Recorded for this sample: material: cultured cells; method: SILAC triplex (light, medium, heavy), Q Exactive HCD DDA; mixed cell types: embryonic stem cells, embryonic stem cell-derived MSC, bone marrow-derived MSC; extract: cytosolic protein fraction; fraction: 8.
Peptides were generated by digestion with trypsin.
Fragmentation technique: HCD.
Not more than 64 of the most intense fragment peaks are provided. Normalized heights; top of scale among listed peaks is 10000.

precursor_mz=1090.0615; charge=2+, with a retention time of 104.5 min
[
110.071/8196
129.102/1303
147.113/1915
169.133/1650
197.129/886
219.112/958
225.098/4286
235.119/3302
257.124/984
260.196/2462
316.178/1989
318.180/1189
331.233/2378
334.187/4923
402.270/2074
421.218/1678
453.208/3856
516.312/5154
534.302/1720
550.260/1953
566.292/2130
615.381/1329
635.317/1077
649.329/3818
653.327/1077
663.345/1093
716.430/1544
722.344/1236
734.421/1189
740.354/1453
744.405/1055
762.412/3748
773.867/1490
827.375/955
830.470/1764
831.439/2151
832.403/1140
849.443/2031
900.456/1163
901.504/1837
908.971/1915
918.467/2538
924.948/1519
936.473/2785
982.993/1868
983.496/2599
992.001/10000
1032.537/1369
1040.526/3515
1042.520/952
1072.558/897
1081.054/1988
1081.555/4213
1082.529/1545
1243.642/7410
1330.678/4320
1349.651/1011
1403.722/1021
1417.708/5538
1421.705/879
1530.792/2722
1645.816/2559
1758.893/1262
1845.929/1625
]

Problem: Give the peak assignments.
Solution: 147.113 y1, 260.196 y2, 331.233 y3, 402.270 y4, 516.312 y5, 615.381 y6, 716.430 y7, 830.470 y8, 901.504 y9, 1243.642 y12, 1330.678 y13, 1417.708 y14, 1530.792 y15, 1645.816 y16, 1758.893 y17, 1845.929 y18, 992.001 y19^2, 1040.526 y20^2, 197.129 b2, 334.187 b3, 421.218 b4, 534.302 b5, 649.329 b6, 762.412 b7, 849.443 b8, 936.473 b9, 1349.651 b13, 832.403 b16^2, 924.948 b18^2, 129.102 y1-H2O, 982.993 y19-H2O^2, 316.178 b3-H2O, 744.405 b7-H2O, 831.439 b8-H2O, 918.467 b9-H2O, 773.867 b15-H2O^2, 169.133 a2, 734.421 a7, 1081.054 precursor-H2O^2, 1081.555 precursor-NH3^2, 225.098 internal HS, 235.119 internal PH, 257.124 internal NAA, 453.208 internal HSLD, 550.260 internal PHSLD, 663.345 internal PHSLDL, 110.071 imm H, 983.496 y19-H2O^2 13C

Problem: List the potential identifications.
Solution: VPHSLDLSSPNMANTVNAALK (99%)

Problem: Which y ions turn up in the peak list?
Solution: y1, y2, y3, y4, y5, y6, y7, y8, y9, y12, y13, y14, y15, y16, y17, y18, y19 and y20.